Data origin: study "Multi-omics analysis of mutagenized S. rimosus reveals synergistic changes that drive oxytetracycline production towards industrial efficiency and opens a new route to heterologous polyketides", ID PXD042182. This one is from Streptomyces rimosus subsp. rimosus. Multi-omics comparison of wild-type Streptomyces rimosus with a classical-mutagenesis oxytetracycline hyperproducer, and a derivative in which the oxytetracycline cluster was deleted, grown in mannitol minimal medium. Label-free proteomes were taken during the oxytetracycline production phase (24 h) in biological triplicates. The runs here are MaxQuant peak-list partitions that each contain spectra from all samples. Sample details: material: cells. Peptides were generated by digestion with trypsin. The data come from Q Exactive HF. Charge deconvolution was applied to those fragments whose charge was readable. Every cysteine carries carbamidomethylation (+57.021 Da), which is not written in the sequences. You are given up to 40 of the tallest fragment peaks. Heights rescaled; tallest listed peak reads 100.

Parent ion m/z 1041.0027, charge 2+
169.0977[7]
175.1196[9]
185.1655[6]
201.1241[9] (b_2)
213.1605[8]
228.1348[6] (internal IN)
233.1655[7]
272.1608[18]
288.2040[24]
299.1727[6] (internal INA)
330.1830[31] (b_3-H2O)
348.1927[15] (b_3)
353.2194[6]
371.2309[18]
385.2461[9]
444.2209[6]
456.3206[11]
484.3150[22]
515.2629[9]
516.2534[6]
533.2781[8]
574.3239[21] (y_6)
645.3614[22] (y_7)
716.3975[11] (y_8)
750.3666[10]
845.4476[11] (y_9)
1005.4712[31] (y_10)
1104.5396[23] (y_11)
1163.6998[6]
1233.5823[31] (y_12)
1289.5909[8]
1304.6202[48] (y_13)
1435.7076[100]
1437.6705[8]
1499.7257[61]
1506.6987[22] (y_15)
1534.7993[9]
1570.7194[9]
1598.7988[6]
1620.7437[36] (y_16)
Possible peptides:
- ISFINAMAEVCEAAGGDVVK [0.99]
PTMs: only the fixed ones; Formula: C89H145N23O30S2; Calculated mass: 2079.9969 Da; Explained intensity: 45%; Cleavages seen: 12 of 19; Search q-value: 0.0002; Observed mass: 2079.991 Da